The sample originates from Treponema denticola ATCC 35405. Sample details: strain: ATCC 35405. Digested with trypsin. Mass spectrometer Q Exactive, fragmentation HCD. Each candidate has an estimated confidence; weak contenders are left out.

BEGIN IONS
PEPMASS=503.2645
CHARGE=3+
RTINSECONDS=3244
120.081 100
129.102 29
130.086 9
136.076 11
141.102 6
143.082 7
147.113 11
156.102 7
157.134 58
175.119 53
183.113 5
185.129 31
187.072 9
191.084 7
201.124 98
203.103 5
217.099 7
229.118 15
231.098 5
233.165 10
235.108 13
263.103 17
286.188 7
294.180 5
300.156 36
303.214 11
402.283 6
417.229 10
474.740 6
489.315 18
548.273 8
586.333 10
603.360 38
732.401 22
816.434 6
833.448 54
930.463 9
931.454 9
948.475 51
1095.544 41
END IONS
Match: LADIFDTENSVKR
ID confidence: near certain
Mods: none | Elemental formula: C65H106N18O23 | Theoretical neutral mass: 1506.7678 Da | Matched intensity: 86% | Backbone bonds with an ion: 11 of 12 | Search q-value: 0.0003 | Protein: Glucose-6-phosphate isomerase (pgi, Q73K18) | Taxon: Treponema denticola | Measured neutral mass: 1506.772 Da
Labelled peaks:
* 175.119 = y1
* 303.214 = y2
* 402.283 = y3
* 489.315 = y4
* 603.360 = y5
* 732.401 = y6
* 833.448 = y7
* 417.229 = y7++
* 948.475 = y8
* 474.740 = y8++
* 1095.544 = y9
* 548.273 = y9++
* 185.129 = b2
* 300.156 = b3
* 286.188 = y2-NH3
* 586.333 = y5-NH3
* 930.463 = y8-H2O
* 931.454 = y8-NH3
* 157.134 = a2
* 187.072 = internal-AD
* 201.124 = internal-DI-CO
* 203.103 = internal-TE-CO
* 229.118 = internal-DI
* 231.098 = internal-TE
* 235.108 = internal-FD-CO
* 263.103 = internal-FD
* 120.081 = imm F